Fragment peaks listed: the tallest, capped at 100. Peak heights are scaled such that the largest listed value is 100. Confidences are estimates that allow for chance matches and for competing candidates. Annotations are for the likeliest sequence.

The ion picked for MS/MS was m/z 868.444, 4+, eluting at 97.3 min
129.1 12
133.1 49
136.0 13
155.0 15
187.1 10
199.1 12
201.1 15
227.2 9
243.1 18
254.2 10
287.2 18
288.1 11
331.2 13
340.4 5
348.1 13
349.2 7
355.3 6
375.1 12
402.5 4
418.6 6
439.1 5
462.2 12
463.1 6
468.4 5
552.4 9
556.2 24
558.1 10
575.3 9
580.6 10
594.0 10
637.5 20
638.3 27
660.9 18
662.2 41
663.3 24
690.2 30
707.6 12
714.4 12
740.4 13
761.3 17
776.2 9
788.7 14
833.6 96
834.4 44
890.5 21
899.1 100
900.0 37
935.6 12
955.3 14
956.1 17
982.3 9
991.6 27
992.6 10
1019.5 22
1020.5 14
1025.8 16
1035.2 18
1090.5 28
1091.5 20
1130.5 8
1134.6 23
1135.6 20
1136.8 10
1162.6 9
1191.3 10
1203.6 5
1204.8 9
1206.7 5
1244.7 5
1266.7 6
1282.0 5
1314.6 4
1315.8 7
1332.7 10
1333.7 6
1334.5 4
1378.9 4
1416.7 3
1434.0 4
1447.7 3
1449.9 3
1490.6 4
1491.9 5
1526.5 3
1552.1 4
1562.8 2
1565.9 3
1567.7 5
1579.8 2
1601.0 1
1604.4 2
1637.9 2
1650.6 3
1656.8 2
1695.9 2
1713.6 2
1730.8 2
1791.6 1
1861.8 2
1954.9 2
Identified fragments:
348.1	y_4
462.2	y_5
575.3	y_6
662.2	y_7
761.3	y_8
890.5	y_9
1019.5	y_10
1090.5	y_11
1203.6	y_12
1332.7	y_13
1490.6	y_15
935.6	y_27^3
552.4	b_11^2
1378.9	b_13
740.4	b_14^2
776.2	b_15^2
833.6	b_16^2
899.1	b_17^2
955.3	b_18^2
637.5	b_18^3
1134.6	b_22^2
1191.3	b_23^2
1562.8	b_30^2
129.1	y_1-H2O
331.2	y_4-NH3
1314.6	y_13-H2O
1491.9	y_29-H2O^2
254.2	b_3-H2O
187.1	y_2-NH3 or a_2
690.2	b_20^3 or b_13^2
1020.5	y_10 13C
1091.5	y_11 13C
1333.7	y_13 13C
Best hit: TIGAKPVAHIDQFTADMLASAELAEEVSLNGSGK
Confidence: 0.99
Modifications: none | Formula: C150H244N40O52S | Calculated mass: 3469.7399 Da | Bond coverage: 19 of 33 | Species: Xenopus laevis | Stretches of unproven order: T1-V7, A8-D11, Q12-F13, S20-A21, G31-K34

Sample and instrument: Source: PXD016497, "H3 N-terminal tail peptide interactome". Species of origin: Xenopus laevis. The protease used was trypsin. The fragmentation method was HCD, and the measurements were made on Orbitrap Fusion. Fragment m/z values are accurate only to about 0.5.